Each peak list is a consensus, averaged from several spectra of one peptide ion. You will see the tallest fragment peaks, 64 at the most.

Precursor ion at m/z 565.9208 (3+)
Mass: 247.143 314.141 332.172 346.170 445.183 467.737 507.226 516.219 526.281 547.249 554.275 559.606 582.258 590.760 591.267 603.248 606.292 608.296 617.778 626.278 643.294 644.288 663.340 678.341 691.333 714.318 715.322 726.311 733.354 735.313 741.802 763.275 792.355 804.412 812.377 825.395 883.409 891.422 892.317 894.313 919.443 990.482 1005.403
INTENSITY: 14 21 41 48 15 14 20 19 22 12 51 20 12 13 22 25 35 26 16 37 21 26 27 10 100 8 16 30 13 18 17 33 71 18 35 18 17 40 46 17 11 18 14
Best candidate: GRPGWHIEC[Carbamidomethyl]SAMSAH, probability 99%
Chemical formula: C71H106N24O21S2; Calculated monoisotopic mass: 1694.7406 Da; Backbone bonds with an ion: 10 of 14; Protein: Cysteine--tRNA ligase CPS1, chloroplastic/mitochondrial (CPS1, A0A1D6LAG9); Species: Zea mays; Residues the ladder does not order: G1-R2, P3-W5, A14-H15
Identified fragments: 691.33 = b6 | 554.28 = b5 | 346.17 = b6++ | 892.32 = y8 | 626.28 = b11++ | 763.28 = y7 | 726.31 = b13-H2O++ | 663.34 = a6 | 603.25 = y6 | 526.28 = a5 | 314.14 = y3 | 516.22 = y5 | 804.41 = b7 | 735.31 = b13++ | 741.80 = y13++ | 445.18 = y4 | 1005.40 = y9 | 590.76 = b10++ | 582.26 = b10-NH3++ | 547.25 = b9++

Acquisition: Biological source: Zea mays. Peptide fragmentation: CID.